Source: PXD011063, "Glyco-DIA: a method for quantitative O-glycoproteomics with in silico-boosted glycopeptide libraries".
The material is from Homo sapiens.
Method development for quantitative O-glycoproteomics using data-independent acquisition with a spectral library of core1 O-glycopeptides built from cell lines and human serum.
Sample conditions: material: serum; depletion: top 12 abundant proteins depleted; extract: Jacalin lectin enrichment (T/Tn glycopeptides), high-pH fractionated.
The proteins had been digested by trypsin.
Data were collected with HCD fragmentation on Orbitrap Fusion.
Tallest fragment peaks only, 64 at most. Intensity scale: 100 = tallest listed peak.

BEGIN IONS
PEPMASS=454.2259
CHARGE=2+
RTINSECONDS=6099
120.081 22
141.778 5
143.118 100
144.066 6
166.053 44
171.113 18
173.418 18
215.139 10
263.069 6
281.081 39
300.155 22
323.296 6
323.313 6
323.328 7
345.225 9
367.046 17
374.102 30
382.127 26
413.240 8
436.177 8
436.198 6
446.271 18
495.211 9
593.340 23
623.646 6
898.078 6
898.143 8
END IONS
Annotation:
166.053 y1
281.081 y2
382.127 y3
495.211 y4
171.113 b2
300.155 b3
413.240 b4
263.069 y2-H2O
143.118 a2
215.139 int. LT
Peptide: GIEILTDM[Oxidation], very high
Modified residues: oxidation on M8; Molecular formula: C38H66N8O15S; Calculated mass: 906.4368 Da; Share of listed intensity explained: 58%; Bonds covered: 6 of 7; Species: Homo sapiens; Observed mass: 906.437 Da